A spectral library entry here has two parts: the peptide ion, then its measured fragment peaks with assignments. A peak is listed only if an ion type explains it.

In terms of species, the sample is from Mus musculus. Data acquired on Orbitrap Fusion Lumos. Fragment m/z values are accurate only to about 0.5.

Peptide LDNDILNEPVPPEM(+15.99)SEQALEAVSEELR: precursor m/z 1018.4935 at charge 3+
Mz: 175.0, rel: 27, label: y1 / Mz: 288.1, rel: 36, label: y2 / Mz: 458.0, rel: 45, label: b4 / Mz: 546.2, rel: 22, label: y4 / Mz: 571.2, rel: 28, label: b5 /
Mz: 633.5, rel: 58, label: y5 / Mz: 634.5, rel: 24, label: y5 isotope / Mz: 684.3, rel: 23, label: b6 / Mz: 732.3, rel: 23, label: y6 / Mz: 803.4, rel: 41, label: y7 /
Mz: 932.4, rel: 26, label: y8 / Mz: 966.1, rel: 100, label: y17 2+ / Mz: 1045.5, rel: 36, label: y9 / Mz: 1116.6, rel: 31, label: y10 / Mz: 1244.6, rel: 25, label: y11
Confidence: firm